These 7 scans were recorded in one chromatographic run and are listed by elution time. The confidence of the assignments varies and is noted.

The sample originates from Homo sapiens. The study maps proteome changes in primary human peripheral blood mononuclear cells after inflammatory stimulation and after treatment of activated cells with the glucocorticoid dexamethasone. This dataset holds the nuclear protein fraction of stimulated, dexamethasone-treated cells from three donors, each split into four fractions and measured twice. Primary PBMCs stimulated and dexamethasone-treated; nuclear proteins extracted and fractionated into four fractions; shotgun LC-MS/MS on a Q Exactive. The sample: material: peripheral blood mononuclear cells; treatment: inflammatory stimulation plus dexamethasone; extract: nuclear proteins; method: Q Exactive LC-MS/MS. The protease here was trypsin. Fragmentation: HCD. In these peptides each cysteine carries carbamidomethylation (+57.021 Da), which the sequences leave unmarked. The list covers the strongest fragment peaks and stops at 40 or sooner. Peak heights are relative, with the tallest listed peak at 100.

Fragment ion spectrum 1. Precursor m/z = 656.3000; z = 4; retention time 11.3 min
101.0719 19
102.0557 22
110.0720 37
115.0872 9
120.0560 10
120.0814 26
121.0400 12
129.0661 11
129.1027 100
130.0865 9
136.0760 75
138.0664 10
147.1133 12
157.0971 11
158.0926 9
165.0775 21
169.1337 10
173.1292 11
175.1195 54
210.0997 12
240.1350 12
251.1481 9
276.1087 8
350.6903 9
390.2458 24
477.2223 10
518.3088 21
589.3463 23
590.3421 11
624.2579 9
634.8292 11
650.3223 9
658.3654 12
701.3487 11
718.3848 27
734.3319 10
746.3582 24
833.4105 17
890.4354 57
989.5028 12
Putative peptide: [+42.0106]-HQGVMVGMGQKDCYVGDEAQSKR, 0.90
Assignments:
mz,ion
175.1195,y1
390.2458,y3
518.3088,y4
589.3463,y5
718.3848,y6
240.1350,y6+++
833.4105,y7
890.4354,y8
989.5028,y9
158.0926,y1-NH3
701.3487,y6-NH3
350.6903,y6-H2O++
734.3319,b7-NH3
129.1027,internal GV-CO
157.0971,internal GV
101.0719,immonium Q
102.0557,immonium E
110.0720,immonium H
136.0760,immonium Y

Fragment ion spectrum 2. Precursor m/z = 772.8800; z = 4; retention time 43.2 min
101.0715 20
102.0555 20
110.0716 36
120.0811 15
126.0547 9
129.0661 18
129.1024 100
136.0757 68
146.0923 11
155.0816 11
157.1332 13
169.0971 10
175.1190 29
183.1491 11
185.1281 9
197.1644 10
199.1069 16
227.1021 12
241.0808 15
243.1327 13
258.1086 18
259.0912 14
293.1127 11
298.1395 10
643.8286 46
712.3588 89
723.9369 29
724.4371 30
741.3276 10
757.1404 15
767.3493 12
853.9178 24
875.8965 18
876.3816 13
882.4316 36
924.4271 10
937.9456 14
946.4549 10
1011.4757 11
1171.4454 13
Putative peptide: KIEYYLEEEQGPADHPSRLNQANSSGR, 0.60; alternatively something unlisted, 0.40
Assignments:
mz,ion
175.1190,y1
946.4549,y9
643.8286,y12++
712.3588,y13++
853.9178,y16++
882.4316,y17++
937.9456,y18-NH3++
767.3493,b13-NH3++
155.0816,internal GP
169.0971,internal PA
241.0808,internal EE-H2O
243.1327,internal IE
258.1086,internal EQ
259.0912,internal EE
293.1127,internal EY
101.0715,immonium Q
102.0555,immonium E
110.0716,immonium H
136.0757,immonium Y

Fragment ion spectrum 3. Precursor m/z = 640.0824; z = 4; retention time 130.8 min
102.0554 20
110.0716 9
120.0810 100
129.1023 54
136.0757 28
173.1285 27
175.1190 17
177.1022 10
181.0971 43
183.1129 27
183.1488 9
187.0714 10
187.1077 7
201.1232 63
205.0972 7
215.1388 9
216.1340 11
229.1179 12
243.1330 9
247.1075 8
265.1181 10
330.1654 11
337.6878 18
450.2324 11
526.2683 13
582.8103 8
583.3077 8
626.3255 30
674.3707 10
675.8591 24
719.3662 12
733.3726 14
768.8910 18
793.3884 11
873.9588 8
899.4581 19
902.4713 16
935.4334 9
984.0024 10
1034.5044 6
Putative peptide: EVFSKYGPIADVSIVYDQQSRR, 0.99
Assignments:
mz,ion
175.1190,y1
674.3707,y5
337.6878,y5++
526.2683,y8++
582.8103,y9++
626.3255,y10++
675.8591,y11++
733.3726,y12++
768.8910,y13++
873.9588,y15++
902.4713,y16++
984.0024,y17++
229.1179,b2
935.4334,y7-NH3
1034.5044,y8-NH3
793.3884,b7-H2O
102.0554,a1
201.1232,a2
187.0714,internal AD
187.1077,internal VS
216.1340,internal SK
583.3077,internal PIADVS
120.0810,immonium F
136.0757,immonium Y

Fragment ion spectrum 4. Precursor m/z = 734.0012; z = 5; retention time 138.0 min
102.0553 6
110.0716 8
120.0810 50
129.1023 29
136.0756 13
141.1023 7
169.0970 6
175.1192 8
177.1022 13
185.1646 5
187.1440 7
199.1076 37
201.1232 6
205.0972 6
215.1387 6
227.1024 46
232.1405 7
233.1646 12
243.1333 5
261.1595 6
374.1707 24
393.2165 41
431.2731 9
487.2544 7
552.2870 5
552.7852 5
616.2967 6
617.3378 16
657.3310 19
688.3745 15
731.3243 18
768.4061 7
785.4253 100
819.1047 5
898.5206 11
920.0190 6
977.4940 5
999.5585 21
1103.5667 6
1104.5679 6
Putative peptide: PEFLEDPSVLTKDKLKSELVANNVTLPAGEQRK, 0.90
Assignments:
mz,ion
431.2731,y3
617.3378,y5
688.3745,y6
785.4253,y7
393.2165,y7++
999.5585,y9
227.1024,b2
374.1707,b3
487.2544,b4
616.2967,b5
731.3243,b6
129.1023,y1-H2O
768.4061,y7-NH3
199.1076,a2
141.1023,internal PA-CO
169.0970,internal PA
187.1440,internal LT-CO
201.1232,internal VT
215.1387,internal LT
233.1646,internal FL-CO
243.1333,internal LE
261.1595,internal FL
102.0553,immonium E
120.0810,immonium F

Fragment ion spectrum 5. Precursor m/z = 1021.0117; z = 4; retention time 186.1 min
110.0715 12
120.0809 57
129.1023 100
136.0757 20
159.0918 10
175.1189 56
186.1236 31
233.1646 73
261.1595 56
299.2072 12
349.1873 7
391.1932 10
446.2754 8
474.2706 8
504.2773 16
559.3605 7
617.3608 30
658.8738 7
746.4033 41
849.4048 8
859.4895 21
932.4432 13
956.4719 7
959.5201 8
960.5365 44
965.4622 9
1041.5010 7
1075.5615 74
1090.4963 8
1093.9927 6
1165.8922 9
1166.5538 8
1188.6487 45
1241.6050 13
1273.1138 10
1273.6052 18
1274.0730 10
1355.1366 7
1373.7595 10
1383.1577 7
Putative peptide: LFVGGIKEDTEEHHLRDYFEEYGKIDTIEIITDR, 0.90
Assignments:
mz,ion
175.1189,y1
391.1932,y3
504.2773,y4
617.3608,y5
746.4033,y6
859.4895,y7
960.5365,y8
1075.5615,y9
1188.6487,y10
658.8738,y11++
1373.7595,y12
1041.5010,y25+++
261.1595,b2
474.2706,b5
959.5201,b9
1273.1138,b21++
233.1646,a2
446.2754,a5
186.1236,internal GK
299.2072,internal GIK
349.1873,internal YGK
110.0715,immonium H
120.0809,immonium F
136.0757,immonium Y
1273.6052,b21++ M+1

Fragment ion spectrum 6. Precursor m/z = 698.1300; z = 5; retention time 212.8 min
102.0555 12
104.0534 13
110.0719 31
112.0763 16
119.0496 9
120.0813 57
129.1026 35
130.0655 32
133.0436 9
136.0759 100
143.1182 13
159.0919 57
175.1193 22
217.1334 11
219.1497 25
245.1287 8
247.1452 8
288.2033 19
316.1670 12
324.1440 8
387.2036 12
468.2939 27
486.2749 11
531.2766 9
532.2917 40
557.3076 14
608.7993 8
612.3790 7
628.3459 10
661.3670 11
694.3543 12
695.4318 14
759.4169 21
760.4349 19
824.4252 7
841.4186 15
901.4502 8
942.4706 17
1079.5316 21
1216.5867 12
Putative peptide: [+43.0058]-YPIEHGIVTNWDDMEKIWHHTFYNELR, 0.90
Assignments:
mz,ion
175.1193,y1
288.2033,y2
694.3543,y5
841.4186,y6
942.4706,y7
1079.5316,y8
1216.5867,y9
608.7993,y9++
324.1440,internal WH
557.3076,internal EKIW
102.0555,immonium E
104.0534,immonium M
110.0719,immonium H
120.0813,immonium F
136.0759,immonium Y
159.0919,immonium W

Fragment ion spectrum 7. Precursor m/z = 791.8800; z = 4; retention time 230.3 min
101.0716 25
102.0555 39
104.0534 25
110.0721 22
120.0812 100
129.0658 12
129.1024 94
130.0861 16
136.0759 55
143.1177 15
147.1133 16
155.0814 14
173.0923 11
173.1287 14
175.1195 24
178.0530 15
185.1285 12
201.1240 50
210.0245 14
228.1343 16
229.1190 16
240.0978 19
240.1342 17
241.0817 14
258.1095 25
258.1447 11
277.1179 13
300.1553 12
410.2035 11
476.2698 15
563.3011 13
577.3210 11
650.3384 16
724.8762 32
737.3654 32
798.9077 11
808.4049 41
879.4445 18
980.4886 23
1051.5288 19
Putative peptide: DIKEKLCYVALDFEQ[+0.9840]EMATAASSSSLEK, 0.80; alternatively DIKEKLCYVALDFEQEMATAASSSSLEK via the M+1 peak, 0.10
Either deamidation, or the instrument picked a heavier isotope.
Assignments for the first candidate:
mz,ion
147.1133,y1
476.2698,y4
563.3011,y5
650.3384,y6
737.3654,y7
808.4049,y8
879.4445,y9
980.4886,y10
1051.5288,y11
229.1190,b2
724.8762,b12++
129.1024,y1-H2O
130.0861,y1-NH3
258.1447,y2-H2O
201.1240,a2
155.0814,internal AT-H2O
173.0923,internal AT
185.1285,internal AL
277.1179,internal FE
300.1553,internal ALD
102.0555,immonium E
104.0534,immonium M
120.0812,immonium F
136.0759,immonium Y